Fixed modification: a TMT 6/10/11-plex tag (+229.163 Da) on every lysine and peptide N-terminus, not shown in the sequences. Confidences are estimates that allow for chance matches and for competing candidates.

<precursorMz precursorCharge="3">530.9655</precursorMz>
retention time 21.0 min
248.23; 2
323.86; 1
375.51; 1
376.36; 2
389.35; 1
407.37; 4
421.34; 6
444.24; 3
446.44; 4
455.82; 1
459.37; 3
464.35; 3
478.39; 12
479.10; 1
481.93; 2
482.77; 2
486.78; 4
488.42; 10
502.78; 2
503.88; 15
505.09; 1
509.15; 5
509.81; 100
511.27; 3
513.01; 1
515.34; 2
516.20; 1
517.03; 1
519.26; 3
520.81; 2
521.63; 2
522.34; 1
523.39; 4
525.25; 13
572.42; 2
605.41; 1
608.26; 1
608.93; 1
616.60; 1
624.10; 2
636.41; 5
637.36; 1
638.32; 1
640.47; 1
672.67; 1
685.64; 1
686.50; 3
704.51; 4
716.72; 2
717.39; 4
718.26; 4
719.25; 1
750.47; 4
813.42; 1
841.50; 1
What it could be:
- DLM[Oxidation]VHNIM[Oxidation]K (0.99)
Molecular formula: C63[13C]8H121N15[15N]2O19S2
Share of listed intensity explained: 22%
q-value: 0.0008
Source protein: Nucleolar protein 9 (NOP9, Q86U38)
Location: 83-91
Organism: Homo sapiens
Peak assignments: y1 = 376.36; y2 = 523.39; y3 = 636.41; y4 = 750.47; y5++ = 444.24; b4 = 704.51; b5++ = 421.34; b6++ = 478.39; b4-H2O = 686.50; parent-H2O+++ = 525.25; y3 13C = 637.36

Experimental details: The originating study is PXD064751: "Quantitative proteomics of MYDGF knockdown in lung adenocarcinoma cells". Source organism: Homo sapiens. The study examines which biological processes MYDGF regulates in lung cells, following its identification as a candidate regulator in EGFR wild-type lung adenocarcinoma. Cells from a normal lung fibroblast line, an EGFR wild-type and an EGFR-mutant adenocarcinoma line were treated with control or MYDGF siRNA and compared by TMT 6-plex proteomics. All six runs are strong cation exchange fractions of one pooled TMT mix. Proteolysis was carried out with trypsin. Note that the data were acquired on Orbitrap Fusion Lumos with CID fragmentation. The fragment scans are low resolution (about ±0.5 m/z).